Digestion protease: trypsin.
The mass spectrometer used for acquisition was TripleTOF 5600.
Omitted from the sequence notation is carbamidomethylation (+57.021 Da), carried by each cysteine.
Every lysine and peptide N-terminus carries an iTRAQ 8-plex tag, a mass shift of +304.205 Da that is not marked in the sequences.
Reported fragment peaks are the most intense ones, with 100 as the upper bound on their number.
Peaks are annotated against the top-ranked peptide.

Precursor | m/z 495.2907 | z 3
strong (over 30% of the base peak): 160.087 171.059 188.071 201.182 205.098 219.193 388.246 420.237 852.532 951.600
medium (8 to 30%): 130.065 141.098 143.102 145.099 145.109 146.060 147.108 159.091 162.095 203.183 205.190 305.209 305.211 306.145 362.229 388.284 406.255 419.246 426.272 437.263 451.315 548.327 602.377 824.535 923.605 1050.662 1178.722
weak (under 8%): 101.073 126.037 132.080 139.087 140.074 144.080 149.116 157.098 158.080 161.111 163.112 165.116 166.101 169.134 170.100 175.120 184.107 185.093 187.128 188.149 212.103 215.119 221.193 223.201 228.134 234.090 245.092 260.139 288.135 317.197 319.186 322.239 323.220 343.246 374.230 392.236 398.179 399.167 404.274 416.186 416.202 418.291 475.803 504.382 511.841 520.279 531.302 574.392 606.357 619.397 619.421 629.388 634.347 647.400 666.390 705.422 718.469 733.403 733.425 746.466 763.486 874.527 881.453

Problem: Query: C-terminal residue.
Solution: Tryptophan, W.

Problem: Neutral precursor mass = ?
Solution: Computed: 1482.850 Da. Method: (m/z − 1.00728) × 3.

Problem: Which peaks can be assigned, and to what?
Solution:
| m/z | ion |
|---|---|
| 205.10 | y1 |
| 306.15 | y2 |
| 420.24 | b1 |
| 852.53 | b2 |
| 951.60 | b3 |
| 1050.66 | b4 |
| 1178.72 | b5 |
| 288.14 | y2-H2O |
| 416.19 | y3-H2O |
| 392.24 | a1 |
| 824.54 | a2 |
| 923.61 | a3 |
| 159.09 | Imm-W |
| 305.21 | whole tag |

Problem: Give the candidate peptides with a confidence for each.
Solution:
1) DKVVQTW, probability 98%

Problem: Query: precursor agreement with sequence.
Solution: The error is -10.3 ppm relative to the theoretical m/z of 495.2958.

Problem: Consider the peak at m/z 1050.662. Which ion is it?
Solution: The ion b4 accounts for m/z 1050.662: the first 4 residues (DKVV), charge 1+.